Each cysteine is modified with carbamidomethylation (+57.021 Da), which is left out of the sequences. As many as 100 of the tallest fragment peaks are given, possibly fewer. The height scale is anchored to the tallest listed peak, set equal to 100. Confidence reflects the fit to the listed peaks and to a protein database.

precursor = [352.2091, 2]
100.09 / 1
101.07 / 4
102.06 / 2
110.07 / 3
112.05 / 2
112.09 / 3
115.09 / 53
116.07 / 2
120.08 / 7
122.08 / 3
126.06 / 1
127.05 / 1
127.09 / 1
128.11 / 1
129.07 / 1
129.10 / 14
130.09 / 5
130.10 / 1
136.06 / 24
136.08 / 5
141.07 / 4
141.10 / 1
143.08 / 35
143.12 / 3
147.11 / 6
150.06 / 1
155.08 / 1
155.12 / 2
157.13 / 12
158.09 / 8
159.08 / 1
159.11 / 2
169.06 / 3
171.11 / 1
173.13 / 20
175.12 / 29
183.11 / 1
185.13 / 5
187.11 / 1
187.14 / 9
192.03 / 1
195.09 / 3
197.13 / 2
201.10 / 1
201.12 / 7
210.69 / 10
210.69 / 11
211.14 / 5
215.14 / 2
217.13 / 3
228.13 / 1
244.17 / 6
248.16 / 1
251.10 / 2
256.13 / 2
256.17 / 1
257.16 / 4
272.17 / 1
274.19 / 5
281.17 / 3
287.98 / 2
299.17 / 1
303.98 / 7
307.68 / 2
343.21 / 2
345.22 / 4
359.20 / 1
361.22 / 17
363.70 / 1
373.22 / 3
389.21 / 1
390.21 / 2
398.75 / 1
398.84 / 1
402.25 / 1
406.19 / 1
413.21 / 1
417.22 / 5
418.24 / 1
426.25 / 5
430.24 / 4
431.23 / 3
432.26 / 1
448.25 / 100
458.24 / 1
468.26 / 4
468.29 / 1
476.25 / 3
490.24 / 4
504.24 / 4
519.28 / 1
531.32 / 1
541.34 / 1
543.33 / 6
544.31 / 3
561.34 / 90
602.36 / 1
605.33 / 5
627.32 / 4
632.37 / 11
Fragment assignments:
- y1, 175.12
- y2, 274.19
- y3, 361.22
- y4, 448.25
- y5, 561.34
- y5++, 281.17
- y6, 632.37
- b2, 143.08
- b3, 256.17
- y1-NH3, 158.09
- y2-NH3, 257.16
- y3-H2O, 343.21
- y4-H2O, 430.24
- y4-NH3, 431.23
- y5-H2O, 543.33
- y5-NH3, 544.31
- y6-H2O++, 307.68
- a2, 115.09
- internal AL-CO, 157.13
- internal SV-CO, 159.11
- internal LS-CO, 173.13
- internal LS-H2O, 183.11
- internal AL, 185.13
- internal SV, 187.11
- internal LS, 201.12
- imm. R-NH3, 112.09
Candidates, best first:
1. AALSSVR (prob. 99%)
Formula: C29H54N10O10 | Precursor mass error: +1.7 ppm | Share of listed intensity explained: 65% | Bond coverage: 6 of 6 | From protein: Zinc finger CCCH domain-containing protein 11A (Zc3h11a, Q6NZF1) | Organism: Mus musculus | Precursor neutral mass: 702.404 Da | Residues whose order the peaks leave open: none

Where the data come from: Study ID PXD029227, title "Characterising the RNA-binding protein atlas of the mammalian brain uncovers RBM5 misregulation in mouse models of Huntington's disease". Organism: Mus musculus. Sample details: material: brain hemisphere dissociated cells; genotype: wild type (R6/2 littermate); treatment: UV cross-linked (254 nm); extract: oligo(dT) pull-down of RNA-bound peptides; method: Q Exactive HF, C18 nanoLC, DDA. Protease for the digest: trypsin. Ion dissociation was performed by HCD.